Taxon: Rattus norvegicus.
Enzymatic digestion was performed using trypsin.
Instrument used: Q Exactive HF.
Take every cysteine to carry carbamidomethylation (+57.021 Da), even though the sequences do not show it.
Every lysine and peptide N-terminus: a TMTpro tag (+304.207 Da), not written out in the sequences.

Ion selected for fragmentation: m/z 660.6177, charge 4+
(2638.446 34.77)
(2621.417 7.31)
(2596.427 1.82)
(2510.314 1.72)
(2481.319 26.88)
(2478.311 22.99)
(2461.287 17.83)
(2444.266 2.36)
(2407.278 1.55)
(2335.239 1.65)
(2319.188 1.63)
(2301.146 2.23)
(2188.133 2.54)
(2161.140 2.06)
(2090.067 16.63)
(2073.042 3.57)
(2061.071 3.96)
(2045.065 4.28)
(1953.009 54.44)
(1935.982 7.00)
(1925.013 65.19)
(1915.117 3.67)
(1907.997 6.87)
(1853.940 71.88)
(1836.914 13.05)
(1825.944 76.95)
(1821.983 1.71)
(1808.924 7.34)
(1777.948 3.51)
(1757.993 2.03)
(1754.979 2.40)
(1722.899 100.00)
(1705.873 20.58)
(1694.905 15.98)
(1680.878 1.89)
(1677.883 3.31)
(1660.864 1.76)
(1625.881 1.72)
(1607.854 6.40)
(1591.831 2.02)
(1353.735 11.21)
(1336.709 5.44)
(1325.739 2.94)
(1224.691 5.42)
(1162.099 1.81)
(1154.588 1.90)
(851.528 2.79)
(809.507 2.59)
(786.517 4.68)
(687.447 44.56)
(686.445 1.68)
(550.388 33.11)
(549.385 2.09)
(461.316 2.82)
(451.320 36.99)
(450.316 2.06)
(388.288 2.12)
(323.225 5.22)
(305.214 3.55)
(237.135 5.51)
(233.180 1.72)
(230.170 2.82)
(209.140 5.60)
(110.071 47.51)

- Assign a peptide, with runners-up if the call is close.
  RPHRPFEEPTGNMVHVK
Reliability: 99%

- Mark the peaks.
  imm(H) (110.071) | internal VH-CO (209.140) | internal VH (237.135) | intact tag (305.214) | y1 (451.320) | b1 (461.316) | y2 (550.388) | y3 (687.447) | y4 (786.517) | b4 (851.528) | b7 (1224.691) | a8 (1325.739) | b8-NH3 (1336.709) | b8 (1353.735) | b11-NH3 (1591.831) | a12 (1694.905) | b12-NH3 (1705.873) | b12 (1722.899) | a13 (1825.944) | b13-NH3 (1836.914) | b13 (1853.940) | a14 (1925.013) | b14-NH3 (1935.982) | b14 (1953.009) | b15-NH3 (2073.042) | b15 (2090.067) | y16-H2O (2161.140)